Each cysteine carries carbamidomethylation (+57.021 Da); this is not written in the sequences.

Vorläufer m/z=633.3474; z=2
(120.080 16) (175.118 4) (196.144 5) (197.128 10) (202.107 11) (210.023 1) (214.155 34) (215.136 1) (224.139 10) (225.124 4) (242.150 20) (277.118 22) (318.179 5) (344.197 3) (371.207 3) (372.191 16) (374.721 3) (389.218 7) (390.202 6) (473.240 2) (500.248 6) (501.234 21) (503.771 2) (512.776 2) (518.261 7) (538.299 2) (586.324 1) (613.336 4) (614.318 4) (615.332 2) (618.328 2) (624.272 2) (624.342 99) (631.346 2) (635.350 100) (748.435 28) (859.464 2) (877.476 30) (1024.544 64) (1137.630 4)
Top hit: QLFELPSYIR (high, 99%)
Molecular formula: C60H92N14O16 | Monoisotopic mass: 1264.6816 Da | Mass error: -1.0 ppm | Share of listed intensity explained: 93% | Order not fixed by the main ion series: S7-I9
Peak identities:
y5 635.350
parent-H2O 2+ 624.342
y8 1024.544
a2 214.155
y7 877.476
y6 748.435
internal-FE 277.118
b4-NH3 501.234
b2 242.150
imm(F) 120.080
b3-NH3 372.191
b2-H2O 224.139
b3 389.218
b4 518.261
b4-H2O 500.248
internal-LFE 390.202
y5 2+ 318.179
y9 1137.630
y1 175.118
b2-NH3 225.124
b5-H2O 613.336
b5-NH3 614.318
y6 2+ 374.721
b3-H2O 371.207
y8 2+ 512.776
y4 538.299
b5 631.346
y7-H2O 859.464
y5-NH3 618.328
y8-H2O 2+ 503.771

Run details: Sample origin: Schizosaccharomyces pombe. Recorded for this sample: strain: h- cwf28-TAP::KanMX4; genotype: Cwf28 C-terminally TAP-tagged; material: tandem affinity purification eluate from cells; treatment: bait: Cwf28-TAP; medium: YE + 5S, 32 °C; extract: tandem affinity purification, tryptic digest. Cleavage enzyme: trypsin. Instrument used: LTQ Orbitrap Elite. Fragmentation used: HCD.